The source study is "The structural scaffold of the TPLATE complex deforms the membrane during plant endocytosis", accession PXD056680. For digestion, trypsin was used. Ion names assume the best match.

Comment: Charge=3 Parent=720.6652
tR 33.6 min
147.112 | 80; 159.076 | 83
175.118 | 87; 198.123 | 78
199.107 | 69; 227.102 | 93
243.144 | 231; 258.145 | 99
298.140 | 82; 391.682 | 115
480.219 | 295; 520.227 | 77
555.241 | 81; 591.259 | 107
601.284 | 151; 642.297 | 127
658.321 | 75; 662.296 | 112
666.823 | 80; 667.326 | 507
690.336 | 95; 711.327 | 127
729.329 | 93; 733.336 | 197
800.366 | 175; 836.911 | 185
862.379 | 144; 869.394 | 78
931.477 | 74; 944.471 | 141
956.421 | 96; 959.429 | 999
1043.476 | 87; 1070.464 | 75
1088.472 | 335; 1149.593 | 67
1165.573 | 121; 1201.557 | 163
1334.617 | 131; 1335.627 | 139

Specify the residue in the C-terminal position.
K, lysine.

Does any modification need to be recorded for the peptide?
No reportable modification.

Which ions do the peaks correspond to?
147.112: y1
520.227: y4
591.259: y5
662.296: y6
733.336: y7
862.379: y8
959.429: y9
480.219: y9 2+
642.297: b6
729.329: b7
800.366: b8
1088.472: b11
1201.557: b12
601.284: b12 2+
258.145: y2-H2O
711.327: b7-H2O
391.682: b8-H2O 2+
869.394: b9-H2O
956.421: b10-H2O
1070.464: b11-H2O
159.076: internal SA
199.107: internal PE-CO
227.102: internal PE
298.140: internal PEA
555.241: internal PEAAAD

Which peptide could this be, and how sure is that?
HLGNGYSASSNLPEAAADEEK (99%)

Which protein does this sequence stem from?
Calcium-binding EF hand family protein (ATEH1, Q9LM78), residues 520 to 540 (not unique: other genes encoding it, 4).

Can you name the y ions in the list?
y1, y4, y5, y6, y7, y8 and y9.